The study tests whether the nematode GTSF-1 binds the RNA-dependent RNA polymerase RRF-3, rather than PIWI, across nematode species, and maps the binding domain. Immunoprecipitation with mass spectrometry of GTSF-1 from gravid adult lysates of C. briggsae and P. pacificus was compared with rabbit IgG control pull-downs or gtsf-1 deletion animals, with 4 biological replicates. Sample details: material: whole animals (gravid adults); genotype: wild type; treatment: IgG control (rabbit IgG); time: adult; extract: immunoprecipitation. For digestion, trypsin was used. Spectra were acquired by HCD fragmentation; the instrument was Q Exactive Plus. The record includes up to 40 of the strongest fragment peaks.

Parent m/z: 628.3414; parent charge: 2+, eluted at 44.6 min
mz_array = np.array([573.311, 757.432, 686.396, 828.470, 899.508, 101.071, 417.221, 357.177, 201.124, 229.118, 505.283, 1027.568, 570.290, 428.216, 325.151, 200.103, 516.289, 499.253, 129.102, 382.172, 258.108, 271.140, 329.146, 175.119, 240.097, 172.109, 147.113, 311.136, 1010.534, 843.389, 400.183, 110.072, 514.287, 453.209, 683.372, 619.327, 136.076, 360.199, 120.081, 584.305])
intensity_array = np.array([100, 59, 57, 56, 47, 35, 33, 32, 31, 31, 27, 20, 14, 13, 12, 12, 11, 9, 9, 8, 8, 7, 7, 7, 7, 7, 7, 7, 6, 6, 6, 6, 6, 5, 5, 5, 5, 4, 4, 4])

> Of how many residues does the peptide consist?
The peptide has 13 residues.

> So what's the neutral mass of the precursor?
1254.668 Da, i.e. (m/z − 1.00728) × 2.

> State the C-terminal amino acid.
The residue is arginine (R).

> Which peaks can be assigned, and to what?
* 101.071 = imm(Q)
* 172.109 = int QA-CO
* 175.119 = y1
* 200.103 = int QA
* 201.124 = a2
* 229.118 = b2
* 240.097 = int EQ-H2O
* 258.108 = int EQ
* 271.140 = int QAA
* 311.136 = int EQA-H2O
* 329.146 = int EQA
* 357.177 = b3
* 360.199 = y3
* 400.183 = int EQAA
* 417.221 = y4
* 428.216 = b4
* 499.253 = b5
* 514.287 = y11(2+)
* 516.289 = y5
* 570.290 = b6
* 573.311 = y6
* 683.372 = b7
* 686.396 = y7
* 757.432 = y8
* 828.470 = y9
* 899.508 = y10
* 1010.534 = b11
* 1027.568 = y11

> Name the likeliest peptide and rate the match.
VEQAAALGVGNAR (confidence 0.99)

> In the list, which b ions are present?
b2, b3, b4, b5, b6, b7 and b11.

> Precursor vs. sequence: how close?
The deviation from the calculated m/z of 628.3413 is +0.2 ppm.

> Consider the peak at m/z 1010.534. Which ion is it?
At m/z 1010.534 the ion is b11, which denotes the first 11 residues (VEQAAALGVGN), charge 1+.